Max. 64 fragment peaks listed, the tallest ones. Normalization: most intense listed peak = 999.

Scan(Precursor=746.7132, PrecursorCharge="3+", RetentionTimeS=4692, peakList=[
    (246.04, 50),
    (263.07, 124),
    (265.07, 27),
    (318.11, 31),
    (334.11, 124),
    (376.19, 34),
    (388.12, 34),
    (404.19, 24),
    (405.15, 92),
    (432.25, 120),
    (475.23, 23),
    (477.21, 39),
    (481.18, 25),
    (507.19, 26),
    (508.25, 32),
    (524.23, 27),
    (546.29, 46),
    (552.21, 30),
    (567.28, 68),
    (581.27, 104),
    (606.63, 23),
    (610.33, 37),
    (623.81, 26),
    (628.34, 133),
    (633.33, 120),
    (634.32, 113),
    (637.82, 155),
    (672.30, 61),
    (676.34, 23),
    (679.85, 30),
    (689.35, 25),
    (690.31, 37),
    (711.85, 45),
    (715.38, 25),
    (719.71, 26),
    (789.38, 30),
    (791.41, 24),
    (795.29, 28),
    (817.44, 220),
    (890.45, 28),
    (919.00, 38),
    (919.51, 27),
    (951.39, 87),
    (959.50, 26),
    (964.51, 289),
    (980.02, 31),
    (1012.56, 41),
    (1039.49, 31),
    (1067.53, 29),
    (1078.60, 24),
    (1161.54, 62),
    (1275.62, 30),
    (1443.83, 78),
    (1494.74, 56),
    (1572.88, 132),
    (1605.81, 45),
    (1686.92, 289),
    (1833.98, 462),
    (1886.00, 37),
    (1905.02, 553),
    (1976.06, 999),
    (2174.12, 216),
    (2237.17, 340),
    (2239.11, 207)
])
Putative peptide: DM[Oxidation]AAFNERPIIFALSNPTSK
Match confidence: high
Mods: oxidation on M2; Precursor error: +1.2 ppm; Intensity explained: 65%; Bonds covered: 13 of 19; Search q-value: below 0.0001; Protein match: NADP-dependent malic enzyme (ME1, P48163); Location: 393-412; Species: Homo sapiens; Neutral mass: 2237.118 Da; Order not shown by the fragments: D1-M2, P9-I10, A13-L14, P17-K20
Identified fragments: 263.07 is b2, 334.11 is b3, 405.15 is b4, 432.25 is y4, 546.29 is y5, 552.21 is b5, 581.27 is b10++, 633.33 is y6, 637.82 is b11++, 795.29 is b7, 817.44 is y8, 951.39 is b8, 964.51 is y9, 980.02 is y18-NH3++, 1161.54 is b10, 1443.83 is y13, 1572.88 is y14, 1605.81 is b14, 1686.92 is y15, 1833.98 is y16, 1905.02 is y17, 1976.06 is y18

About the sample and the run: This sample is of Homo sapiens origin. Experimental condition: material: cerebral cortex; clinical group: Alzheimer disease; extract: sarkosyl-insoluble fraction. The peptides result from digestion with trypsin. Instrument: timsTOF Pro.